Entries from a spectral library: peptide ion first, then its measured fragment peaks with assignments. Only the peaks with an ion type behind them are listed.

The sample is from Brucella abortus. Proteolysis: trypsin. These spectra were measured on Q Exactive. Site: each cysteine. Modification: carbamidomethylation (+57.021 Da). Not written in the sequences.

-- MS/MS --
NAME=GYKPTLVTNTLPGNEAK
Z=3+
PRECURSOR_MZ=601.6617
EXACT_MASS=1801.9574
615.311:100 <y6>
129.103:32 <y1-H2O>
759.443:13 <b7>
398.166:11 <internal-PGNE>
308.159:11 <y6++>
660.377:11 <b6>
728.397:9 <y7>
518.259:9 <y5>
147.113:8 <y1>
216.098:7 <internal-TN>
136.076:7 <imm. Y>
1057.563:6 <b10-H2O>
269.125:6 <internal-PGN>
469.207:6 <internal-PGNEA>
1075.568:6 <b10>
198.089:6 <internal-TN-H2O>
411.262:5 <internal-PTLV>
193.098:5 <a2>
597.298:5 <y6-H2O>
860.496:5 <b8>
529.287:5 <b5-H2O>
312.193:4 <internal-PTL>
538.290:4 <b10++>
218.151:4 <y2>
130.087:4 <y1-NH3>
829.447:4 <y8>
974.526:4 <b9>
598.286:2 <y6-NH3>
547.286:2 <b5>
842.482:2 <b8-H2O>
294.183:2 <internal-PTL-H2O>
155.082:2 <internal-PG>
440.290:2 <internal-KPTL>
315.130:2 <internal-NEA>
642.362:2 <b6-H2O>
Match confidence: 0.99

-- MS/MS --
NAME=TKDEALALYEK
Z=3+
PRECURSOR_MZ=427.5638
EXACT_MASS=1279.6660
439.220:100 <y3>
623.342:87 <y5>
552.305:69 <y4>
136.076:67 <imm. Y>
545.259:58 <b5>
129.103:57 <y1-H2O>
258.145:54 <y2-H2O>
276.156:46 <y2>
147.113:44 <y1>
157.135:34 <internal-AL-CO>
316.114:30 <internal-DEA>
658.345:26 <b6>
185.129:25 <internal-AL>
130.087:22 <y1-NH3>
293.115:22 <internal-YE>
265.119:20 <internal-YE-CO>
527.249:18 <b5-H2O>
245.078:15 <internal-DE>
230.151:14 <b2>
444.212:12 <internal-KDEA>
729.376:12 <b7>
345.180:12 <b3>
474.218:10 <b4>
429.201:7 <internal-DEAL>
736.424:6 <y6>
348.193:6 <internal-ALY>
517.266:6 <y9-H2O++>
456.215:5 <b4-H2O>
327.166:4 <b3-H2O>
217.082:4 <internal-DE-CO>
303.169:4 <y5-H2O++>
Match confidence: 0.99